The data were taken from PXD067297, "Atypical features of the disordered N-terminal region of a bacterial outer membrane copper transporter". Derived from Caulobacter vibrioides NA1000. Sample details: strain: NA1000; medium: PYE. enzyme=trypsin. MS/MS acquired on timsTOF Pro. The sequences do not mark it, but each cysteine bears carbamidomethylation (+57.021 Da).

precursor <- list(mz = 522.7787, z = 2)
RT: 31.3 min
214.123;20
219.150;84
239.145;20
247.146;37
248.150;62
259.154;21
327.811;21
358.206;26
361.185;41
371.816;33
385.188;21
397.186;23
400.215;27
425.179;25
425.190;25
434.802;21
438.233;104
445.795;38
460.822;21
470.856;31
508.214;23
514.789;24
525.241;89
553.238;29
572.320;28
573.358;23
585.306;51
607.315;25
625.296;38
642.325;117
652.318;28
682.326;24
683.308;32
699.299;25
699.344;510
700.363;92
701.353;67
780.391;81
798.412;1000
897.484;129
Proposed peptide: FVVGGFYQK
P(correct): 0.99
Other possibilities: none
PTMs: none
Precursor error: -1.1 ppm
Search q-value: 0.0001
Protein match: TonB-dependent receptor (CCNA_03227, A0A0H3CB54)
Measured neutral mass: 1043.543 Da
Residues the ladder does not order: Y7-K9
Matched peaks: y7 (798.41), y6 (699.34), y8 (897.48), y5 (642.33), y3 (438.23), a2 (219.15), y4 (585.31), internal VGGF (361.19), y5-17 (625.30), b2 (247.15), internal GGFY (425.18), b6 (607.32), y6-17 (682.33)